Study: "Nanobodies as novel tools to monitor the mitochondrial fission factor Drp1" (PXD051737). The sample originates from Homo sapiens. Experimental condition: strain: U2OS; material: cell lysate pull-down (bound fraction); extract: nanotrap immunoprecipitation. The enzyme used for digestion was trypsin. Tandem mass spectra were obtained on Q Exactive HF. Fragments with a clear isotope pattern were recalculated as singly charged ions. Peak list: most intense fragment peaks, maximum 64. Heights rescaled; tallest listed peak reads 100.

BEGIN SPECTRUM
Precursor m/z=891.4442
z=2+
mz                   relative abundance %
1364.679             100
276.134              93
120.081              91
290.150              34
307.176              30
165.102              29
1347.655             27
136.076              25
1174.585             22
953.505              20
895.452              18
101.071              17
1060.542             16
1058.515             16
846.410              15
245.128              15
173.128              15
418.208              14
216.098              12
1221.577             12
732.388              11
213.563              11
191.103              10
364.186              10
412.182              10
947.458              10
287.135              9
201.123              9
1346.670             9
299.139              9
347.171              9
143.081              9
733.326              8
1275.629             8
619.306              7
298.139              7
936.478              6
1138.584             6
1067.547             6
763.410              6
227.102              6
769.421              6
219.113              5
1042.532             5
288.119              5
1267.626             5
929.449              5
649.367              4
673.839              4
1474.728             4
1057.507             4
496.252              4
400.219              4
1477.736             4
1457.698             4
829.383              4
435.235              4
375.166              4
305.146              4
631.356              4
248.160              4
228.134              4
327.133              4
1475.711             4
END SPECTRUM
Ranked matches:
  AAFQPEANPSHLTLNTA (99%)
PTMs: none
Molecular formula: C78H120N22O26
Share of listed intensity explained: 46%
Backbone bonds with an ion: 10 of 16
Neutral mass: 1780.874 Da
Specificity: one end was not made by the enzyme
What each peak is:
101.071 → Imm-Q
120.081 → Imm-F
143.081 → b(2)+
191.103 → y(2)+
216.098 → internal NT
219.113 → internal AF
227.102 → internal PE
228.134 → internal LN
276.134 → internal FQ
287.135 → y(3)-H2O+
288.119 → y(3)-NH3+
290.150 → b(3)+
298.139 → internal PEA
305.146 → y(3)+
347.171 → internal AFQ
400.219 → y(4)-H2O+
412.182 → internal PEAN
418.208 → b(4)+
435.235 → internal PSHL
649.367 → internal PSHLTL
769.421 → y(7)+
829.383 → b(8)+
936.478 → y(9)-NH3+
953.505 → y(9)+
1067.547 → y(10)+
1138.584 → y(11)+
1267.626 → y(12)+
1474.728 → y(14)-H2O+
1475.711 → y(14)-NH3+
1477.736 → b(14)+